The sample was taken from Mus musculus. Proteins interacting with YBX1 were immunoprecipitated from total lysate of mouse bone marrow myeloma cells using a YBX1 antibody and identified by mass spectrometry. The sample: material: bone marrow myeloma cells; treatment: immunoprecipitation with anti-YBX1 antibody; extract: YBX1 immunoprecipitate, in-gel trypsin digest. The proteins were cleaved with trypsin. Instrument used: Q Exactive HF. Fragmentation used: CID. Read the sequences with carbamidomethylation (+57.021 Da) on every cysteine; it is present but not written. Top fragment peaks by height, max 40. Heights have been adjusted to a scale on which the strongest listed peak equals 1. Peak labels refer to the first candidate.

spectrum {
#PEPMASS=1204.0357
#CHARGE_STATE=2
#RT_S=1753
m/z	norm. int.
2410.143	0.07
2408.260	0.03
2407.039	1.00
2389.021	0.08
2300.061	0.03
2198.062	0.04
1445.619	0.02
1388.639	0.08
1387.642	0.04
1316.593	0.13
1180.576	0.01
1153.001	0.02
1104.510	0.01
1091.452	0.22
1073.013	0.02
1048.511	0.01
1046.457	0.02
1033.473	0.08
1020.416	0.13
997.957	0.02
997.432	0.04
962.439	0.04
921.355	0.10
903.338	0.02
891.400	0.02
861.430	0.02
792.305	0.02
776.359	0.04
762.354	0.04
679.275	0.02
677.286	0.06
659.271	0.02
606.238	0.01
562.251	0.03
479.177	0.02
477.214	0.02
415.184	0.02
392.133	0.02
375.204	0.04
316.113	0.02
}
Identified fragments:
ion	m/z
y3 +AER	375.204
y6 +NCL	762.354
y7 +E	891.400
y8 +A	962.439
y9 +A	1033.473
y10 +A	1104.510
y12 +PD	1316.593
y13 +A	1387.642
y19(2+)	1046.457
b3 +DEA	316.113
b4 +V	415.184
b5 +F	562.251
b6 +D	677.286
b7 +D	792.305
b8 +E	921.355
b9 +V	1020.416
b10 +A	1091.452
b14	1445.619
b6-H2O	659.271
b8-H2O	903.338
prec	2407.039
Call: DEAVFDDEVAPDAAAENCLAER
Estimated confidence: near certain, 99%
Alternatives: -
PTMs: only the fixed ones; Chemical formula: C99H151N27O41S; Calculated monoisotopic mass: 2406.0281 Da; Precursor error: +11.9 ppm; Matched intensity: 78%; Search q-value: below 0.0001; Taxon: Mus musculus; Neutral mass: 2406.057 Da